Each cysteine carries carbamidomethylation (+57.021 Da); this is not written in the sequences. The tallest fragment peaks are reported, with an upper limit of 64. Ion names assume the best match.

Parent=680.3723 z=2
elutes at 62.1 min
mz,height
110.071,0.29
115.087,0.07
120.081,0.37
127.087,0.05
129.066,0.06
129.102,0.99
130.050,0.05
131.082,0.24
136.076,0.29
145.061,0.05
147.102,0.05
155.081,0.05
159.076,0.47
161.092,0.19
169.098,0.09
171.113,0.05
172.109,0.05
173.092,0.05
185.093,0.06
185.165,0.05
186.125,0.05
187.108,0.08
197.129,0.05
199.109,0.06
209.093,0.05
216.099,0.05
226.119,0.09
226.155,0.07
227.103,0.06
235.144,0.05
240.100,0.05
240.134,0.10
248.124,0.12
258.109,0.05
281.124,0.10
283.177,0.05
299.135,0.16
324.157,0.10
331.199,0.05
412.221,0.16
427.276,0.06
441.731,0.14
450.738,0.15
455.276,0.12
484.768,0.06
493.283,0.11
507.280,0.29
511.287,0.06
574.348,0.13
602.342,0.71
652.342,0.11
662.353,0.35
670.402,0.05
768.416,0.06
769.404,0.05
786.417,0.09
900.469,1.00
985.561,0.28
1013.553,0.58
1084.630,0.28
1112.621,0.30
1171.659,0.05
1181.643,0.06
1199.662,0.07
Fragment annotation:
120.081,Imm-F
131.082,internal SA-CO
159.076,internal SA
161.092,y2
169.098,internal VS-H2O
185.093,internal PS
187.108,internal VS
248.124,y3
281.124,internal PSN-H2O
299.135,internal PSN
412.221,internal PSNL
427.276,a4
441.731,b8-H2O²⁺
450.738,b8²⁺
455.276,b4
507.280,b9²⁺
511.287,internal PSNLV
574.348,a5
602.342,b5
768.416,b7-H2O
769.404,b7-NH3
900.469,b8
985.561,a9
1013.553,b9
1084.630,a10
1112.621,b10
1171.659,a11
1181.643,b11-H2O
1199.662,b11
Leading candidate: ARNIFPSNLVSAA 0.99
Mods: none; Molecular formula: C60H98N18O18; Monoisotopic mass: 1358.7306 Da; Error: -0.4 ppm; Share of listed intensity explained: 63%; Bonds covered: 6 of 12; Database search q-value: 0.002; Source protein: Neutral amino acid transporter B(0) (SLC1A5, Q15758); Precursor neutral mass: 1358.730 Da; Stretches of unproven order: A1-I4, P6-N8

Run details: The origin of the sample is Homo sapiens. Recorded for this sample: strain: BT245; material: cells; genotype: H3K27M knockout (mutant H3F3A allele disrupted); health: diffuse midline glioma, H3K27-altered; treatment: untreated; medium: tumour stem medium; extract: HLA class I immunoprecipitation (W6/32). The analysis was done without digesting the sample with a protease. Recorded with HCD fragmentation (instrument: Orbitrap Exploris 480).